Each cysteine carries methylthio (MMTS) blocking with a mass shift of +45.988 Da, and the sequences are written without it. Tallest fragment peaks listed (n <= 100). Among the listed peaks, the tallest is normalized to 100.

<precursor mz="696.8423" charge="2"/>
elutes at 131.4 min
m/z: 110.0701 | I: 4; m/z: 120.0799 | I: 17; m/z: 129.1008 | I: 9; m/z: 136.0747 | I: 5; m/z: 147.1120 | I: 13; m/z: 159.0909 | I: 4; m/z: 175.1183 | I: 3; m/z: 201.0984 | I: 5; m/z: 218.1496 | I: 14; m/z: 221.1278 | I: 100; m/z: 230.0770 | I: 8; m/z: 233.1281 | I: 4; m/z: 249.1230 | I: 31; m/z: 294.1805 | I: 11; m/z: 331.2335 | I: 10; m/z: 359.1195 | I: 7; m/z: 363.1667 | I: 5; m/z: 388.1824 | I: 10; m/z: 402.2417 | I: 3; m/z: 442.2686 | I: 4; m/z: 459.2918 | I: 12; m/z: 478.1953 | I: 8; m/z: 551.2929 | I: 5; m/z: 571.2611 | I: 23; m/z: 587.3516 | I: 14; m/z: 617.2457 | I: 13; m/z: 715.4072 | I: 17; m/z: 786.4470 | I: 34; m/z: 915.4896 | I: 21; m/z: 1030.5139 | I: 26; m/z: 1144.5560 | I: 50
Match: TFNDEAQQQLAK
How sure: almost certain, 99%
Intensity explained: 82% | Precursor neutral mass: 1391.670 Da
Assigned peaks:
120.0799,Imm-F
129.1008,y1-H2O
147.1120,y1
218.1496,y2
221.1278,a2
230.0770,int(ND)
249.1230,b2
331.2335,y3
359.1195,int(NDE)
363.1667,b3
442.2686,y4-NH3
459.2918,y4
478.1953,b4
587.3516,y5
715.4072,y6
786.4470,y7
915.4896,y8
1030.5139,y9
1144.5560,y10

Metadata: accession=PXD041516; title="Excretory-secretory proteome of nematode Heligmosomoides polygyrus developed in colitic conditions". Material from Heligmosomoides polygyrus bakeri was analysed. Sample details: material: excretory-secretory products; time: L4 stage (6 days post infection). Proteins were cut into peptides with trypsin. Measured on LTQ Orbitrap Elite.